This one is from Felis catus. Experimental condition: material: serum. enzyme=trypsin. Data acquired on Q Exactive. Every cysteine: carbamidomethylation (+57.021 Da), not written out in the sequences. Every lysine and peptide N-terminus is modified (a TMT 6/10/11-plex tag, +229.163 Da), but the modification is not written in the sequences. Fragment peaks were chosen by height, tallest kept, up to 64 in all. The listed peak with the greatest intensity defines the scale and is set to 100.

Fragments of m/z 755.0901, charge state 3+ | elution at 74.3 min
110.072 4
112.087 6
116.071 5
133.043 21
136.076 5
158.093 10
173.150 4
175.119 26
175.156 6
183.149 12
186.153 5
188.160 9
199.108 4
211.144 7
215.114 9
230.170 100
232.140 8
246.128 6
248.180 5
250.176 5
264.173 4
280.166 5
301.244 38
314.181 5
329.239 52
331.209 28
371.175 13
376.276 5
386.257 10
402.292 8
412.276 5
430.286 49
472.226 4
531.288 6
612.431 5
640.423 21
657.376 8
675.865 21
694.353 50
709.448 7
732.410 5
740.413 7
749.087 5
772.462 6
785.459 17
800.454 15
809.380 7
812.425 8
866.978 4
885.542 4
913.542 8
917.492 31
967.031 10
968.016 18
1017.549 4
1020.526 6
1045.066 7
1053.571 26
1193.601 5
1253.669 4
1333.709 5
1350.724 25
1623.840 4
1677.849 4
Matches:
* VTPICLPSKDYAEVGR - 99%
PTMs: only the fixed ones | Molecular formula: C95[13C]8H169N23[15N]2O29S | Explained intensity: 83% | Backbone bonds with an ion: 12 of 15 | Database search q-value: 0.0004
Fragment ions: intact tag at 230.170; b1 at 329.239; y6 at 694.353; b2 at 430.286; a1 at 301.244; y14 2+ at 917.492; y3 at 331.209; y1 at 175.119; y10 at 1350.724; C(cam) immonium at 133.043; y10 2+ at 675.865; b4 at 640.423; y15 2+ at 968.016; b10 2+ at 785.459; b5 at 800.454; int PIC at 371.175; int PI-CO at 183.149; y1-NH3 at 158.093; b13 2+ at 967.031; y2-NH3 at 215.114; int PSKD at 657.376; a2 at 402.292; y12 2+ at 812.425; y2 at 232.140; b6 at 913.542; int PI at 211.144; y7 at 809.380; b15 2+ at 1045.066; y5 at 531.288; R-NH3 immonium at 112.087; a5 at 772.462; a4 at 612.431; y3-NH3 at 314.181; prec-H2O 3+ at 749.087; Y immonium at 136.076; y11 2+ at 732.410; b2-H2O at 412.276; int TP at 199.108; y12 at 1623.840; a6 at 885.542; y9 at 1253.669; int TPIC at 472.226